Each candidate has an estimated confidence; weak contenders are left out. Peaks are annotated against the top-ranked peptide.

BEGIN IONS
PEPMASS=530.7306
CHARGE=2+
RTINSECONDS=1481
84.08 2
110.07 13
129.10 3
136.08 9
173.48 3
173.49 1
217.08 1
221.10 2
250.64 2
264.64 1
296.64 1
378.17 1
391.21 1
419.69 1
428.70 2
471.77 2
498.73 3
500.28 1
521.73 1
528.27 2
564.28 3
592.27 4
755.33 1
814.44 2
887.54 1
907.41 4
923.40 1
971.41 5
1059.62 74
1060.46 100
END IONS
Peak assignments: 923.40 -> y8, 592.27 -> b5, 296.64 -> b5^2, 755.33 -> b6 +Y, 378.17 -> b6^2, 428.70 -> b7^2 +T, 971.41 -> b8 +D, 221.10 -> b2-CH4SO, 391.21 -> b4-CH4SO, 528.27 -> b5-CH4SO, 419.69 -> b7-H2O^2, 907.41 -> b8-CH4SO, 564.28 -> a5, 498.73 -> parent-CH4SO^2, 521.73 -> parent-H2O^2, 1060.46 -> parent, 110.07 -> imm(H), 136.08 -> imm(Y)
Putative peptide: HM[Oxidation]LGHYTDA
Estimated probability: 0.99
PTMs: oxidation on M2
Molecular formula: C45H65N13O15S
Calculated monoisotopic mass: 1059.4444 Da
Error: +2.1 ppm
Backbone bonds with an ion: 5 of 8
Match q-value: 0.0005
From protein: Zinc finger CCHC domain-containing protein 7 (ZCCHC7, Q8N3Z6)
Position in protein: 310-318
Species: Homo sapiens
Measured neutral mass: 1059.447 Da
Residues the ladder does not order: M2-H5

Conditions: Species of origin: Homo sapiens. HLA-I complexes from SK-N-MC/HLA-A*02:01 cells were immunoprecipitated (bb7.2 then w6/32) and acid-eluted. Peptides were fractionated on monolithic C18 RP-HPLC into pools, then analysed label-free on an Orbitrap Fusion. No digest: the peptides were measured without adding a protease. Analysis was carried out on Orbitrap Fusion.